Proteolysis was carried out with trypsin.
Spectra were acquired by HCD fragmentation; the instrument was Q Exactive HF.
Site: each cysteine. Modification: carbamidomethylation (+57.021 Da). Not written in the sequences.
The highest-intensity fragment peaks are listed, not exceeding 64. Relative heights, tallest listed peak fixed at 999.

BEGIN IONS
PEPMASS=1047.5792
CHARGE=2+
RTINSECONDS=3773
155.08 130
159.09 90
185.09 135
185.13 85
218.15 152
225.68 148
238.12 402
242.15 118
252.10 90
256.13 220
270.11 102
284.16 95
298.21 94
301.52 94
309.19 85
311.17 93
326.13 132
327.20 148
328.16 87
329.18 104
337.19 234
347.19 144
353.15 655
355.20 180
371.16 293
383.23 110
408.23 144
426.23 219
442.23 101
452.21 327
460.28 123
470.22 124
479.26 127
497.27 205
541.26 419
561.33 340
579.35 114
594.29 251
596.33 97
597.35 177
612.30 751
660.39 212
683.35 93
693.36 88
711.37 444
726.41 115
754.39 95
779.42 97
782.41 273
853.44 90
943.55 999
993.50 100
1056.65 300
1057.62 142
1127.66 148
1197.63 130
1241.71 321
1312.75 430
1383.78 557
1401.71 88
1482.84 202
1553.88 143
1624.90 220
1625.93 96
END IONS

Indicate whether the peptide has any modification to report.
No reportable modification.

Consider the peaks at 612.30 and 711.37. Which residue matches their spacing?
gap=99.07; residue=valine (V); residue mass=99.07

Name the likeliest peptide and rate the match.
1. DPGTVAAVAANALPSVVTIEAK (99%)

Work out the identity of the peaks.
218.15 is y2, 347.19 is y3, 460.28 is y4, 561.33 is y5, 660.39 is y6, 943.55 is y9, 1056.65 is y10, 1127.66 is y11, 1241.71 is y12, 1312.75 is y13, 1383.78 is y14, 1482.84 is y15, 1553.88 is y16, 270.11 is b3, 371.16 is b4, 470.22 is b5, 541.26 is b6, 612.30 is b7, 711.37 is b8, 782.41 is b9, 853.44 is b10, 329.18 is y3-H2O, 252.10 is b3-H2O, 353.15 is b4-H2O, 452.21 is b5-H2O, 594.29 is b7-H2O, 693.36 is b8-H2O, 185.09 is a2, 442.23 is a5, 155.08 is internal PG, 185.13 is internal AL, 238.12 is internal PGT-H2O, 242.15 is internal VAA, 256.13 is internal PGT, 284.16 is internal PSV, 328.16 is internal AANA, 355.20 is internal PGTV, 383.23 is internal PSVV, 426.23 is internal PGTVA, 497.27 is internal PGTVAA

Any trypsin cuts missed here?
None were missed.